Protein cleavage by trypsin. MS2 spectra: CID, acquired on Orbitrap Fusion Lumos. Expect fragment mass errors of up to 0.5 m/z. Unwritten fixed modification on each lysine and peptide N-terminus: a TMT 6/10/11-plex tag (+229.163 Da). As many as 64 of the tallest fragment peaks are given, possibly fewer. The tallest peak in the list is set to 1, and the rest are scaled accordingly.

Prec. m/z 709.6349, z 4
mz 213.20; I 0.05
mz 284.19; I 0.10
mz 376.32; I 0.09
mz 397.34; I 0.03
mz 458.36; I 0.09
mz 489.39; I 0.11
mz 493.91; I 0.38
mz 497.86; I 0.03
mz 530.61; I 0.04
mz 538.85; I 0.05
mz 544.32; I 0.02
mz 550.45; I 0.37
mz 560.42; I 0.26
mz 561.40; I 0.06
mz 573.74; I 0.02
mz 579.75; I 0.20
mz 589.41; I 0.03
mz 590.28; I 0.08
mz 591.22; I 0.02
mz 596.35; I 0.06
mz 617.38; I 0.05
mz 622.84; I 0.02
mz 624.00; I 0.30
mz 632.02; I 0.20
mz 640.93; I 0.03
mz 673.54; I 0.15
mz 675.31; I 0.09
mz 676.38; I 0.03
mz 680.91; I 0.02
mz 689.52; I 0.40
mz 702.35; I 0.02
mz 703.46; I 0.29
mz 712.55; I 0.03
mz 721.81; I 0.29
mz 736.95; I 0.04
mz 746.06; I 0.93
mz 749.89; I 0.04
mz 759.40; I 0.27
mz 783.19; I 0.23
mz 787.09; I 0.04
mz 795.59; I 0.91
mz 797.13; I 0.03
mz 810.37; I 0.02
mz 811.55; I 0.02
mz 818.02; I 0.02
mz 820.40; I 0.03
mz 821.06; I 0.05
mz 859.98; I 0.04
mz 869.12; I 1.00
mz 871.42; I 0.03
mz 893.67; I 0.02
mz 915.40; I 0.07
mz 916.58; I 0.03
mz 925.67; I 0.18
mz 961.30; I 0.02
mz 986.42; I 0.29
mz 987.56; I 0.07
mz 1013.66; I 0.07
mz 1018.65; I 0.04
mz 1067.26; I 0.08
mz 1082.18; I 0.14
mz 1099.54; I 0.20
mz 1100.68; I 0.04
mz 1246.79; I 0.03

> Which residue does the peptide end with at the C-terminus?
K (lysine).

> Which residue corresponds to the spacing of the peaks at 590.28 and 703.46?
The observed gap, 113.18, agrees with the residue mass of leucine or isoleucine (L/I), 113.08.

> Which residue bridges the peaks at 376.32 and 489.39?
The interval measures 113.07 and matches leucine or isoleucine (L/I), residue mass 113.08.

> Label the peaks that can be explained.
376.32 -> y(1) +K, 489.39 -> y(2) +I, 560.42 -> y(3) +A, 673.54 -> y(4) +I, 538.85 -> y(7) 2+ +HEH, 596.35 -> y(8) 2+ +D, 632.02 -> y(9) 2+ +A, 689.52 -> y(10) 2+ +D, 746.06 -> y(11) 2+ +I, 795.59 -> y(12) 2+ +V, 869.12 -> y(13) 2+ +F, 579.75 -> y(13) 3+, 925.67 -> y(14) 2+ +L, 961.30 -> y(15) 2+ +A, 1018.65 -> y(16) 2+ +D, 1067.26 -> y(17) 2+ +P, 590.28 -> b(4), 703.46 -> b(5) +L, 915.40 -> b(7) +PD, 986.42 -> b(8) +A, 493.91 -> b(8) 2+, 1099.54 -> b(9) +L, 550.45 -> b(9) 2+, 624.00 -> b(10) 2+ +F, 1013.66 -> b(17) 2+, 1082.18 -> b(18) 2+ +H, 721.81 -> b(18) 3+, 759.40 -> b(19) 3+ +I, 783.19 -> b(20) 3+ +A, 736.95 -> y(11)-H2O 2+, 859.98 -> y(13)-H2O 2+, 871.42 -> b(15)-H2O 2+, 675.31 -> a(5), 458.36 -> b(7) 2+ or b(2)-H2O, 561.40 -> y(3) isotope, 591.22 -> b(4) isotope, 987.56 -> b(8) isotope, 1100.68 -> b(9) isotope

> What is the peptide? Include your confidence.
DMGGLPDALFVIDADHEHIAIK [0.99]

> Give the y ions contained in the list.
y1, y2, y3, y4, y7, y8, y9, y10, y11, y12, y13, y14, y15, y16 and y17.

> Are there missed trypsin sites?
The peptide contains none.